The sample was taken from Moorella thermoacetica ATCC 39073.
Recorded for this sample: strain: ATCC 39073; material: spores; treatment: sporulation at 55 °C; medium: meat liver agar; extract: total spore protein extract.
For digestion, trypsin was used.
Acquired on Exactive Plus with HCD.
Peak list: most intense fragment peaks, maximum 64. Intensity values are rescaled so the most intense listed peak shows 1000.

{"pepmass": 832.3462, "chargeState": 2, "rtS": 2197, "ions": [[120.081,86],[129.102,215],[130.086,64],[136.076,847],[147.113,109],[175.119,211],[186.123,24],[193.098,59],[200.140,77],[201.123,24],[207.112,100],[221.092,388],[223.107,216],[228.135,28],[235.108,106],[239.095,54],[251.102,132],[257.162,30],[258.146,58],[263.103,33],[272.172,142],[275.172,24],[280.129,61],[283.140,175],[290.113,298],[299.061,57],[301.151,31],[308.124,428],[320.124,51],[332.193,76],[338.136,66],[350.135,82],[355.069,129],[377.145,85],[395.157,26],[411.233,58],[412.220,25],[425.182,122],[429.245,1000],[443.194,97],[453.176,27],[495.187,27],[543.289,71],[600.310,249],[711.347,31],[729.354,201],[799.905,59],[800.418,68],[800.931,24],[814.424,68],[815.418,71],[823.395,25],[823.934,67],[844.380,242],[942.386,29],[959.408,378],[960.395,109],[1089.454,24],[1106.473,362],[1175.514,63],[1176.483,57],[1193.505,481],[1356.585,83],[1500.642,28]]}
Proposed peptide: YGSYSFDDEGNPGQK
How sure: confident
Mods: none
Chemical formula: C72H98N18O28
Calculated mass: 1662.6798 Da
Share of listed intensity explained: 81%
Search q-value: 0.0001
Measured neutral mass: 1662.678 Da
Peak identities:
y(4) 429.245
imm Y 136.076
y(11) 1193.505
b(3) 308.124
b(2) 221.092
y(9) 959.408
y(10) 1106.473
b(3)-H2O 290.113
y(6) 600.310
y(8) 844.380
int(SY-CO) 223.107
y(1)-H2O 129.102
y(7) 729.354
int(PGQ) 283.140
int(SY) 251.102
y(1) 147.113
int(SF) 235.108
int(SF-CO) 207.112
imm F 120.081
y(12) 1356.585
int(SFD) 350.135
y(3) 332.193
y(5) 543.289
int(SYS) 338.136
y(1)-NH3 130.086
a(3) 280.129
a(2) 193.098
y(2)-NH3 258.146
y(4)-H2O 411.233
y(11)-NH3 1176.483
int(SYS-H2O) 320.124
int(FD) 263.103
y(7)-H2O 711.347
y(2)-H2O 257.162
y(9)-NH3 942.386
y(14) 1500.642
b(4)-H2O 453.176
int(GSYS) 395.157
y(4)-NH3 412.220
y(10)-NH3 1089.454
y(2) 275.172